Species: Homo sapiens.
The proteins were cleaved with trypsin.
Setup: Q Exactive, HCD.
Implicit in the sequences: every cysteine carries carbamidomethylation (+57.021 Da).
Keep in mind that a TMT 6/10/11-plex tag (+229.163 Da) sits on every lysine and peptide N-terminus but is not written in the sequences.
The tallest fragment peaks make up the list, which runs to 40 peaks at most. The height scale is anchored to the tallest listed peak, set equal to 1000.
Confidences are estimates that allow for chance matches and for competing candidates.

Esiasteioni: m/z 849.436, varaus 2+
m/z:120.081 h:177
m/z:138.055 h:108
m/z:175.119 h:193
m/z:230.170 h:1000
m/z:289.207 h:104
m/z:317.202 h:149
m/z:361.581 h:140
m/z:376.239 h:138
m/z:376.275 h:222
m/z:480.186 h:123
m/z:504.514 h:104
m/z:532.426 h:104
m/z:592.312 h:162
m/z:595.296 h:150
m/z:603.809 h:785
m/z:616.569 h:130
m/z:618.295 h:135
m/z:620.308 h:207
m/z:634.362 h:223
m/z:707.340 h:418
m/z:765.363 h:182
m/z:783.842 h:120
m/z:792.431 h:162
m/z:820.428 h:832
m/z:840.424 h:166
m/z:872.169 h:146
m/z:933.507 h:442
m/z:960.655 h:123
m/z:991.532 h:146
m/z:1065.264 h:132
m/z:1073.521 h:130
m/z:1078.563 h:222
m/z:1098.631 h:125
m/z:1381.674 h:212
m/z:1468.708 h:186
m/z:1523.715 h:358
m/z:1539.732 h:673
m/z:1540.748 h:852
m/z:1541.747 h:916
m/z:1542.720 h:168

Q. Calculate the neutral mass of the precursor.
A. 1696.857 Da, obtained as 2 × (m/z − 1.00728).

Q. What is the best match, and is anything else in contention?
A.
  SSSESLIFSGNQGR [99%]

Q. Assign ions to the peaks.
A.
Imm-F 120.08
y1 175.12
tag ion 230.17
a1 289.21
b1 317.20
a2 376.24
a4 592.31
y11-18^2 595.30
y6 618.30
b4 620.31
b5 707.34
y7 765.36
a6 792.43
b6 820.43
p-18^2 840.42
b7 933.51
y9 991.53
y10 1078.56
y13 1381.67

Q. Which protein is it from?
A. Tensin-4 (TNS4, Q8IZW8), residues 196 to 209.